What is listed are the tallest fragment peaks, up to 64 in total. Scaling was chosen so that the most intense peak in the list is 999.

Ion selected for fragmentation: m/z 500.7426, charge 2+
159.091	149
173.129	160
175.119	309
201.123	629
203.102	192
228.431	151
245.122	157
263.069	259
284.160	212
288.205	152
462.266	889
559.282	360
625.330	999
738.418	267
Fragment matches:
y1: 175.119
y4: 462.266
y5: 625.330
y6: 738.418
b2: 263.069
y2-NH3: 245.122
int. SL-CO: 173.129
int. SL: 201.123
Best candidate: M(ox)DIYSLSR
Chance of being right: 0.98
Also possible: none
Chemical formula: C42H69N11O15S | Intensity explained: 75% | Backbone bonds with an ion: 4 of 7 | Order not shown by the fragments: M1-D2, S5-S7

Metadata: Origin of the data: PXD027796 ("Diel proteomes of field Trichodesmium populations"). Field populations of the nitrogen-fixing cyanobacterium Trichodesmium were sampled over a diel cycle in the subtropical Atlantic to follow day-night oscillations of the proteome. Colonies were collected in biological triplicate at several time points, and the study asks how photosynthesis and nitrogen fixation can occur together during the day. Sample details: organism: Trichodesmium; material: colonies of mixed morphology; setting: open ocean surface, subtropical Atlantic; extract: SDS protein extract, tryptic digest. Protease for the digest: trypsin. Acquisition instrument: Q Exactive HF.